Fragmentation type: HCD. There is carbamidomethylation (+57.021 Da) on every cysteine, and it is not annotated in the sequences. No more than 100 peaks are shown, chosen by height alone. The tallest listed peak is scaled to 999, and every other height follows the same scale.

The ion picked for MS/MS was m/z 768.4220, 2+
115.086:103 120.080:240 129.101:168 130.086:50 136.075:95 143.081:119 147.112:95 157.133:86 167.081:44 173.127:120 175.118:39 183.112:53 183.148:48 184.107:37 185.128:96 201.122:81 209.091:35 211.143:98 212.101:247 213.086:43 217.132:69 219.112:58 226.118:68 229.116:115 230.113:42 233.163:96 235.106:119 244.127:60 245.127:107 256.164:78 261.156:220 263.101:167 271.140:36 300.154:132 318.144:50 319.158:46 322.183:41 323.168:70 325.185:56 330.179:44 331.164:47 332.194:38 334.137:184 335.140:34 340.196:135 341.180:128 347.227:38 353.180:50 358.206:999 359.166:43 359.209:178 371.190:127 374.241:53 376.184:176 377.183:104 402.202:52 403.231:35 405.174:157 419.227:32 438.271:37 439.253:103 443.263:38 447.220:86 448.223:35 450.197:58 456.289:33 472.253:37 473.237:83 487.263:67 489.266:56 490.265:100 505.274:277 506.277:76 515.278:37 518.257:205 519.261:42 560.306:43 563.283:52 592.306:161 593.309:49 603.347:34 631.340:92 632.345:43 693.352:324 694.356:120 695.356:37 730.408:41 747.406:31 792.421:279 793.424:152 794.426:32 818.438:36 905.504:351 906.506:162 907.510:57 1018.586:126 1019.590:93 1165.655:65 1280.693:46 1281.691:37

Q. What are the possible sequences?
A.
1) AALDFILVTSFPNK (prob. 0.99)

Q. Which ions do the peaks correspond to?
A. 147.112 (y1) | 261.156 (y2) | 358.206 (y3) | 505.274 (y4) | 592.306 (y5) | 693.352 (y6) | 792.421 (y7) | 905.504 (y8) | 1018.586 (y9) | 1165.655 (y10) | 1280.693 (y11) | 143.081 (b2) | 256.164 (b3) | 371.190 (b4) | 518.257 (b5) | 631.340 (b6) | 129.101 (y1-H2O) | 130.086 (y1-NH3) | 244.127 (y2-NH3) | 340.196 (y3-H2O) | 341.180 (y3-NH3) | 487.263 (y4-H2O) | 353.180 (b4-H2O) | 115.086 (a2) | 490.265 (a5) | 603.347 (a6) | 157.133 (AL-CO internal) | 173.127 (VT-CO internal) | 183.112 (VT-H2O internal) | 184.107 (PN-CO internal) | 185.128 (AL internal) | 201.122 (VT internal) | 212.101 (PN internal) | 217.132 (FP-CO internal) | 229.116 (LD internal) | 235.106 (SF internal) | 245.127 (FP internal) | 263.101 (DF internal) | 300.154 (ALD internal) | 359.166 (FPN internal) | 374.241 (FIL internal) | 376.184 (LDF internal) | 447.220 (ALDF internal) | 489.266 (LDFI internal) | 120.080 (immonium F) | 359.209 (y3 iso1) | 448.223 (ALDF internal iso1) | 506.277 (y4 iso1) | 519.261 (b5 iso1) | 593.309 (y5 iso1) | 632.345 (b6 iso1) | 694.356 (y6 iso1) | 695.356 (y6 iso2) | 793.424 (y7 iso1) | 794.426 (y7 iso2) | 906.506 (y8 iso1) | 907.510 (y8 iso2) | 1019.590 (y9 iso1) | 1281.691 (y11 iso1)

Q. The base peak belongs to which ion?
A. The peak at m/z 358.206 is y3: the last 3 residues (PNK), charge 1+.

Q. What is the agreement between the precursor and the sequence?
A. The mass error is -6.6 ppm, as the calculated m/z is 768.4270.

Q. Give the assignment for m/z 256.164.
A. m/z: 256.164 | Ion: b3 | Description: the first 3 residues (AAL), charge 1+

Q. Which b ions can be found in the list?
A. b2, b3, b4, b5 and b6.